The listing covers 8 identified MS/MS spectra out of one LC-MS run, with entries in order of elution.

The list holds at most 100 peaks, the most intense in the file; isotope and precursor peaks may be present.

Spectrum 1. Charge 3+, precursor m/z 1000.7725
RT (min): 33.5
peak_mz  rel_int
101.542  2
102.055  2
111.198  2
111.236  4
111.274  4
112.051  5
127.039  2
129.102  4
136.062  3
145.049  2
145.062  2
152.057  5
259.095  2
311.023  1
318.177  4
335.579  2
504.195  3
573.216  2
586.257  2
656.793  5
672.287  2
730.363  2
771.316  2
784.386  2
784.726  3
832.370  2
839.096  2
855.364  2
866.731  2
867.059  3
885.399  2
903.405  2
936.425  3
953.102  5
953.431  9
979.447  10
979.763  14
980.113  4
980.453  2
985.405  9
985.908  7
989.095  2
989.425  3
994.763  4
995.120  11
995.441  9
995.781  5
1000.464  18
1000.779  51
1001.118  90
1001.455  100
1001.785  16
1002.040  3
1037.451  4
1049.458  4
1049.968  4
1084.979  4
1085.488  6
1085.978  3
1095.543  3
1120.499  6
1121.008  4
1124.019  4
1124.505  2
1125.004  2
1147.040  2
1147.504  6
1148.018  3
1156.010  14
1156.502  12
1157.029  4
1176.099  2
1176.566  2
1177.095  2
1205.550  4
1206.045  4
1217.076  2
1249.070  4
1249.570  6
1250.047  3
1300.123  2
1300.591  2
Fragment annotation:
y3 318.18
y10 1037.45
y12++ 656.79
y14++ 771.32
y18++ 985.41
y19++ 1049.46
y20++ 1084.98
y21++ 1120.50
y22++ 1156.01
y23++ 1205.55
y24++ 1249.07
b2 145.06
b5 504.20
b9 832.37
b10 903.41
y1-H2O 129.10
y22-CH4SO++ 1124.02
y22-NH3++ 1147.50
b6-H2O 573.22
b7-H2O 672.29
b10-H2O 885.40
b22-H2O++ 1124.51
precursor-H2O+++ 994.76
precursor+++ 1000.78
imm(E) 102.06
y18++ iso1 985.91
precursor+++ iso1 1001.12
precursor+++ iso2 1001.46
precursor+++ iso3 1001.79
y19++ iso1 1049.97
y20++ iso1 1085.49
y21++ iso1 1121.01
b22-H2O++ iso1 1125.00
y22++ iso1 1156.50
y23++ iso1 1206.05
y24++ iso1 1249.57
Interpretation: GSEETSVAAAKPSEDNDM[Oxidation]KTNSSSQDNGK
Reliability: 90%
Order not shown by the fragments: G1-S2, E3-T5, P12-D15, N16-D17, M18-K19, T20-D26, N27-K29

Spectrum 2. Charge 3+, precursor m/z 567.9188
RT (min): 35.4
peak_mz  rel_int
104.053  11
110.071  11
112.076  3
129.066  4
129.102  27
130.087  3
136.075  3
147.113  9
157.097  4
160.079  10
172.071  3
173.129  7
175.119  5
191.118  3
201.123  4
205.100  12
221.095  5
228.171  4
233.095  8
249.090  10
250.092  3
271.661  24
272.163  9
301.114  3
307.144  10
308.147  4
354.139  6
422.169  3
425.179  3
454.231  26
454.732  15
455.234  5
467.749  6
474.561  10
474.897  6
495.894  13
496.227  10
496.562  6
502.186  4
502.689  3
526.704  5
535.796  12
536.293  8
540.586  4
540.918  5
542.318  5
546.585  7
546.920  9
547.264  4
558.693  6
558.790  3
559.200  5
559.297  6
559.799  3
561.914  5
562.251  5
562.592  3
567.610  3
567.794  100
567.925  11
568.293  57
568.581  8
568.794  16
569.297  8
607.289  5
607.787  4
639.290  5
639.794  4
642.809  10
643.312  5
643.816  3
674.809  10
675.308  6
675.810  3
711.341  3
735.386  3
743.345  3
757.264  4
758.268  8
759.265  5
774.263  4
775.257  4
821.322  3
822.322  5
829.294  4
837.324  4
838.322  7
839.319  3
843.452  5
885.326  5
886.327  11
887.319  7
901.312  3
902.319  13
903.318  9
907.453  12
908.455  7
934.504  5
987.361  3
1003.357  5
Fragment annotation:
y1 175.12
y4 542.32
y4++ 271.66
y10++ 639.29
y11++ 674.81
y12++ 743.35
y12+++ 495.89
b3 354.14
b4 425.18
y10-CH4SO++ 607.29
y11-CH4SO++ 642.81
y12-CH4SO++ 711.34
precursor-CH4SO+++ 546.59
precursor-H2O+++ 561.91
imm(M) 104.05
imm(H) 110.07
y4++ iso1 272.16
y12+++ iso1 496.23
y12+++ iso2 496.56
precursor-CH4SO+++ iso1 546.92
precursor-H2O+++ iso1 562.25
y10-CH4SO++ iso1 607.79
y10++ iso1 639.79
y11-CH4SO++ iso1 643.31
y11-CH4SO++ iso2 643.82
y11++ iso1 675.31
y11++ iso2 675.81
Interpretation: TDHAAM[Oxidation]EC[Carbamidomethyl]IDPNRR
Reliability: 90%
From protein: Urocanate hydratase (hutU, A0A414L0K9)
Order not shown by the fragments: T1-D2, A5-D10, P11-R13

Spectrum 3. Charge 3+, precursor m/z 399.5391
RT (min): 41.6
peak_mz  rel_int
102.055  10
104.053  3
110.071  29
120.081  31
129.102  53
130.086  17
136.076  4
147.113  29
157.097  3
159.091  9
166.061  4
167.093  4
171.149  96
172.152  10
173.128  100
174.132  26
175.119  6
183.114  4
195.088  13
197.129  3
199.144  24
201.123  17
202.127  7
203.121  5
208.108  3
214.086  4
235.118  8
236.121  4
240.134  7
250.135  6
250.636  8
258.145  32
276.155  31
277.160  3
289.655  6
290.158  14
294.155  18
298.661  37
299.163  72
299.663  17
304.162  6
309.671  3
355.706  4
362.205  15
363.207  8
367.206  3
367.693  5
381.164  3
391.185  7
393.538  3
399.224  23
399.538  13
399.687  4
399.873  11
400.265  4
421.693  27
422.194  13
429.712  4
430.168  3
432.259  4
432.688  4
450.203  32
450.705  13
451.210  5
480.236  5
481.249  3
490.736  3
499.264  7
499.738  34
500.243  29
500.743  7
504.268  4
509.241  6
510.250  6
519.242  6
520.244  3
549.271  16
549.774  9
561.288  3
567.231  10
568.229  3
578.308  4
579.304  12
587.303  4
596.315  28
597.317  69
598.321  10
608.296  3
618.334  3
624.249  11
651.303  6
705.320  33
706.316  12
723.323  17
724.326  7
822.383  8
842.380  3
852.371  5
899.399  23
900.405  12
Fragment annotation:
y1 147.11
y2 276.16
y3 391.19
y4 519.24
y5 705.32
y6 842.38
y6++ 421.69
y7 899.40
y7++ 450.20
y8++ 499.74
y9++ 549.27
b2 199.14
y1-H2O 129.10
y1-NH3 130.09
y2-H2O 258.15
y8-H2O++ 490.74
a2 171.15
precursor-H2O+++ 393.54
precursor+++ 399.54
VGH internal 294.16
WQD internal 430.17
VGHW internal 480.24
HWQD internal 567.23
imm(E) 102.06
imm(H) 110.07
imm(W) 159.09
a2 iso1 172.15
y2 iso1 277.16
precursor+++ iso1 399.87
y6++ iso1 422.19
y7++ iso1 450.71
y7++ iso2 451.21
y8++ iso1 500.24
y8++ iso2 500.74
y4 iso1 520.24
y9++ iso1 549.77
HWQD internal iso1 568.23
y7 iso1 900.41
Interpretation: VVVGHWQDEK
Reliability: 99%
From protein: L-arabinose isomerase (araA, A0A139LS01)
Order not shown by the fragments: none

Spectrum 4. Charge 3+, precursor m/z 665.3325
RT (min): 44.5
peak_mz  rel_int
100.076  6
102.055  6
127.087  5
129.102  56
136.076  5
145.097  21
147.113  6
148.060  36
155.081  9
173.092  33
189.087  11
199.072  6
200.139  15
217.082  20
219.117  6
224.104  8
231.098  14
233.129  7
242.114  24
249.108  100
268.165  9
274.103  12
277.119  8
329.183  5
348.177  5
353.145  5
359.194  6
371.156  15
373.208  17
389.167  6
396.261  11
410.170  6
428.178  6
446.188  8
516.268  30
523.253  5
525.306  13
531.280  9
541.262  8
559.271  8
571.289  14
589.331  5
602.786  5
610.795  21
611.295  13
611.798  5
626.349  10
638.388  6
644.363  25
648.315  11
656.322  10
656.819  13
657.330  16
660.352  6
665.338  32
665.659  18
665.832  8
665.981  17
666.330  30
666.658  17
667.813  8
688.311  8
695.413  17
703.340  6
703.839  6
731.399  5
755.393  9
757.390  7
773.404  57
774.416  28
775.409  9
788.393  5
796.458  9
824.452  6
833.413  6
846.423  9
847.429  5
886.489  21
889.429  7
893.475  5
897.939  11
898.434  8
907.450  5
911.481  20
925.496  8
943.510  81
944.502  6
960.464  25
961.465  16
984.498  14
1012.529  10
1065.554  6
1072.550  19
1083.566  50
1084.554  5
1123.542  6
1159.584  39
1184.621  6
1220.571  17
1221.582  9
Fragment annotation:
y1 147.11
y3 373.21
y6 731.40
y7 846.42
y8 960.46
y9 1123.54
y10 1220.57
y10++ 610.80
y11++ 667.81
y12++ 703.34
y14++ 833.41
y15++ 897.94
b2 200.14
b3 329.18
b5 589.33
y1-H2O 129.10
y15-NH3++ 889.43
b7-NH3 757.39
b12-NH3++ 688.31
precursor+++ 665.34
imm(E) 102.06
imm(Y) 136.08
y10++ iso1 611.30
y10++ iso2 611.80
y12++ iso1 703.84
y7 iso1 847.43
y15++ iso1 898.43
y8 iso1 961.47
y10 iso1 1221.58
Interpretation: AKEFIANPYNDETKPEK
Reliability: 99%
Order not shown by the fragments: A1-K2, F4-I5, E12-K14, P15-E16

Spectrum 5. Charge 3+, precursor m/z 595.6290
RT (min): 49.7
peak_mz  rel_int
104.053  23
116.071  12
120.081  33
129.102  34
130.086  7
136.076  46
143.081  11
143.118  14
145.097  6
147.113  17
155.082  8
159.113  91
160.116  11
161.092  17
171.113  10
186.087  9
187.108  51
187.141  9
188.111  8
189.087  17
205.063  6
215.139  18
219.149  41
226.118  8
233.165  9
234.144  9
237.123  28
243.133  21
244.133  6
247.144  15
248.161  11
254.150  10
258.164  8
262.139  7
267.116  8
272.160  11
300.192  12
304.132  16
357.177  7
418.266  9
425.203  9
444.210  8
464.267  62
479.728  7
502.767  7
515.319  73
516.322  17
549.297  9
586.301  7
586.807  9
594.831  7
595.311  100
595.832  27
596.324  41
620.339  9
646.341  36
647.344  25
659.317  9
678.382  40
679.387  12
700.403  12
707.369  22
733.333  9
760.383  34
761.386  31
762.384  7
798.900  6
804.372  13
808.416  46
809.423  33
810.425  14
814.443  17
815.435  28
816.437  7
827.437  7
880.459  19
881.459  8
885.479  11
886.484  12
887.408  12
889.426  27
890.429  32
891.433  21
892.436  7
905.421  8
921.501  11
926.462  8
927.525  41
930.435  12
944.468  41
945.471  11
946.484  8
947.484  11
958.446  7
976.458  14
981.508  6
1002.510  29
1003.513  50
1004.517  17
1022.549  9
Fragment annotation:
y1 147.11
y2 248.16
y4 418.27
y5 515.32
y5++ 258.16
y6 678.38
y8 880.46
y9 981.51
y15++ 798.90
b2 189.09
b7 733.33
b8 804.37
b9 905.42
b10 976.46
y1-H2O 129.10
y1-NH3 130.09
y2-NH3++ 116.07
b9-H2O 887.41
b9-H2O++ 444.21
b10-H2O 958.45
b10-H2O++ 479.73
a2 161.09
a3 262.14
GIT-H2O internal 254.15
GIT internal 272.16
TAM internal 304.13
imm(M) 104.05
imm(Y) 136.08
y5 iso1 516.32
y6 iso1 679.39
y8 iso1 881.46
Interpretation: STTDKAEATAMYPGITK
Reliability: 99%
From protein: Small ribosomal subunit protein bS20 (rpsT, A0A3E4IPG9)
Order not shown by the fragments: S1-T2, T3-E7, G14-I15
Likely also present: SVLENPDSISK, 2+, precursor 594.81. Ions: b2 187.11, y2 234.14, b3 300.19, y6 646.34, y7 760.38, y8 889.43, y9 1002.51

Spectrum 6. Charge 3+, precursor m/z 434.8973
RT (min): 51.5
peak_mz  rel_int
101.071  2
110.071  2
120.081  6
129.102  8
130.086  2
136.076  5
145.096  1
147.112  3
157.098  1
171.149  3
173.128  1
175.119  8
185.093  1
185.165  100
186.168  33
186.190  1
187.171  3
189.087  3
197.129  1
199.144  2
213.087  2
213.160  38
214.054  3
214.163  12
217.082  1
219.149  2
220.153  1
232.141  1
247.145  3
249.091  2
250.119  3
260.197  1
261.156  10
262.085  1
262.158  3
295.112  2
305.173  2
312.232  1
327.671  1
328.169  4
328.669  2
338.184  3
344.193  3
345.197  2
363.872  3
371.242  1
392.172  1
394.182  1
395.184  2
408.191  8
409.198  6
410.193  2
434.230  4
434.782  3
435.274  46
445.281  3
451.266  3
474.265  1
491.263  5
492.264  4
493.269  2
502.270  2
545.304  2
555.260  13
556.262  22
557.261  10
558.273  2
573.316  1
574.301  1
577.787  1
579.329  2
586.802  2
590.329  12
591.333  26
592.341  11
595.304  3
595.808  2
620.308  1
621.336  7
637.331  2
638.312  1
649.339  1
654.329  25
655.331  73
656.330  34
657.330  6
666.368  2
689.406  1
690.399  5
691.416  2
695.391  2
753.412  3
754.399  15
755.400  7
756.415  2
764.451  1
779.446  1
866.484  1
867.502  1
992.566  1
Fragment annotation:
y1 175.12
y2 338.18
y3 451.27
y4 579.33
y5 666.37
y6 779.45
y7 866.48
y8++ 502.27
y10++ 595.30
b6 637.33
y5-NH3 649.34
y9-NH3++ 558.27
y10-NH3++ 586.80
imm(Q) 101.07
imm(H) 110.07
imm(Y) 136.08
y10++ iso1 595.81
Interpretation: LGEHSLSQLYR
Reliability: 90%
Order not shown by the fragments: G2-E3
Likely also present: LVVFM[Oxidation]NK, 2+, precursor 433.74. Ions: y1 147.11, b2 213.16, y2 261.16, b3 312.23, y3 408.19, y4 555.26, y5 654.33

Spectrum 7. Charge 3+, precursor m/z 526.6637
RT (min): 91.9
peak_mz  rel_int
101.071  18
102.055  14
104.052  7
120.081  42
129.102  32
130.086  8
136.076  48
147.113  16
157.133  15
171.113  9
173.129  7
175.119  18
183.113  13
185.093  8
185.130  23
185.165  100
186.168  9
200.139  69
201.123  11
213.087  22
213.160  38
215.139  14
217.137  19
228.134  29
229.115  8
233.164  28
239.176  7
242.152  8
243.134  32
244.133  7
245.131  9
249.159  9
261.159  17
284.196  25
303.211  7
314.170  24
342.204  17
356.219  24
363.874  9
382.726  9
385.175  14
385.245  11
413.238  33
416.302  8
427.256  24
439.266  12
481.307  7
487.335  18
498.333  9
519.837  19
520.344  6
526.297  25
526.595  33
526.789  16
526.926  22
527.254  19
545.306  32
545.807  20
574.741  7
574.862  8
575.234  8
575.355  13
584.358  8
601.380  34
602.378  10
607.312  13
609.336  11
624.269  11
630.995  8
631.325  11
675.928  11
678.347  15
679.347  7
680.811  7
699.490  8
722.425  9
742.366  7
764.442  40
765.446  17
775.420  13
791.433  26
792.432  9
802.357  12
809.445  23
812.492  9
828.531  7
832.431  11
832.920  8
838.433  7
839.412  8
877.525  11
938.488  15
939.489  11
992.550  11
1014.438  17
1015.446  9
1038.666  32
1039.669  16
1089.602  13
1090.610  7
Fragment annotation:
y1 147.11
y2 303.21
y4 487.34
y6 699.49
y7 828.53
y9 1038.67
y9++ 519.84
y12++ 675.93
b2 228.13
y1-H2O 129.10
y1-NH3 130.09
y10-H2O++ 574.86
y10-NH3++ 575.36
a2 200.14
imm(Q) 101.07
imm(E) 102.06
y9++ iso1 520.34
y9 iso1 1039.67
Interpretation: NIALQPLEVIIARK
Reliability: 99%
Order not shown by the fragments: N1-I2, A3-Q5, P6-L7, V9-I10, I11-A12
Likely also present: VINLDKDSEPDIYNAIKR, 4+, precursor 526.53. Ions: y1 175.12, b2 213.16, y5 601.38, y6 764.44, y7 877.53, y8 992.55, y9 1089.60

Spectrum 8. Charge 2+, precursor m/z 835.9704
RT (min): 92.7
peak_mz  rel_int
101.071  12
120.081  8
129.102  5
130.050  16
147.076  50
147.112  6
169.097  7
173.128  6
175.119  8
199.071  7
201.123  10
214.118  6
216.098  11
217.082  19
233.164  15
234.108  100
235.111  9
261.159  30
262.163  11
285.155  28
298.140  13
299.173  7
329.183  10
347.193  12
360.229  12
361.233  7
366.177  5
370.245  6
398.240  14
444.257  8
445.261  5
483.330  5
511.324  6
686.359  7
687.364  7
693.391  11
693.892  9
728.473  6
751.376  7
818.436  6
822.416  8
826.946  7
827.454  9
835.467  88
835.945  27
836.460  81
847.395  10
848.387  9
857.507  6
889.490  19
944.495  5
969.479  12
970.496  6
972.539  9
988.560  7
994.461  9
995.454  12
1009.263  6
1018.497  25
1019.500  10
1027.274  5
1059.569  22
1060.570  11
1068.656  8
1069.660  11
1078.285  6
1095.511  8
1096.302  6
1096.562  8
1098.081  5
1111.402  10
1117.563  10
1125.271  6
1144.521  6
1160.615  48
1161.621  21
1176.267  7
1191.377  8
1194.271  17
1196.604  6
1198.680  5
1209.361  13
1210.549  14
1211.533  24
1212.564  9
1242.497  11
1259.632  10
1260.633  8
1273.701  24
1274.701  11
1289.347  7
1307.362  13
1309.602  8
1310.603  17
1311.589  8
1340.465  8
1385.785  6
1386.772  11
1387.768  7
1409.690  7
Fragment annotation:
y1 147.11
y8 728.47
y9 857.51
y10 972.54
y11 1059.57
y12 1160.62
y13 1273.70
y14 1386.77
b3 285.16
b4 398.24
b5 511.32
y4-H2O 370.25
a2 129.10
a5 483.33
precursor-NH3++ 827.45
imm(Q) 101.07
y11 iso1 1060.57
y12 iso1 1161.62
y13 iso1 1274.70
y14 iso1 1387.77
Interpretation: VGQLLTSDEGGLLAGLK
Reliability: 99%
Order not shown by the fragments: V1-Q3, G10-L16

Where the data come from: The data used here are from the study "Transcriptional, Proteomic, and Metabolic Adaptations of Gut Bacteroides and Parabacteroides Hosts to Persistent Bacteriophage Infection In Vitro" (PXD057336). The peptides come from proteins digested with trypsin. Tandem mass spectra were obtained on Orbitrap Exploris 480 by means of HCD fragmentation.